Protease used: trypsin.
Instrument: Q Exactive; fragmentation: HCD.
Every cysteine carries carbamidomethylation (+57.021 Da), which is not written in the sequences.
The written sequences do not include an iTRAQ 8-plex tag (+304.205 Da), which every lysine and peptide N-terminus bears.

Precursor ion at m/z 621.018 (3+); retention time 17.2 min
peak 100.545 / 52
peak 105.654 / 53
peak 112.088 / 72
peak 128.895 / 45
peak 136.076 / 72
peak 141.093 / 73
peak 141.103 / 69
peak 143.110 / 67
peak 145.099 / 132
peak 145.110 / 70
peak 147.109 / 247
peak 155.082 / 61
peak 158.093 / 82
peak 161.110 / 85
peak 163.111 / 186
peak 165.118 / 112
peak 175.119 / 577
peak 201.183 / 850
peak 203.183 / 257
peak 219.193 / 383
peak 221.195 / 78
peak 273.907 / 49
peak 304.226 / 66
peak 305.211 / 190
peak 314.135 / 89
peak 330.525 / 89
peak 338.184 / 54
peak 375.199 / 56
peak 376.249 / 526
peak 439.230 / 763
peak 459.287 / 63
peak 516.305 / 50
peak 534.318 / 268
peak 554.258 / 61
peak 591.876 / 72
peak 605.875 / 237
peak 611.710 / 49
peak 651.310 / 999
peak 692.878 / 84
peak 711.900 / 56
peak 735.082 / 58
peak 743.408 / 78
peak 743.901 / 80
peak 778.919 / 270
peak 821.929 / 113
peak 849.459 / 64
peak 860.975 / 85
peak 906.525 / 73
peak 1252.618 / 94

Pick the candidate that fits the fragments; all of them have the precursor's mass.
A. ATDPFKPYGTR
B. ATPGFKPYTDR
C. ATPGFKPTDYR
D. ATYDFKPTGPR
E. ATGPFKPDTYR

E
Ion types: b and y; matched: 4 for A, 7 for B, 8 for C, 4 for D and 10 for E.

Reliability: confident
Assignments: 175.12 [y1 +R], 338.18 [y2 +Y], 439.23 [y3 +T], 554.26 [y4 +D], 651.31 [y5 +P], 692.88 [y9²⁺], 743.41 [y10²⁺ +T], 376.25 [b1 +A], 534.32 [b3 +TG], 605.88 [b6²⁺ +PFK], 158.09 [y1-NH3], 459.29 [b2-H2O], 516.31 [b3-H2O], 155.08 [internal-GP], 314.14 [internal-PDT], 112.09 [imm. R-NH3], 136.08 [imm. Y], 305.21 [cleaved tag]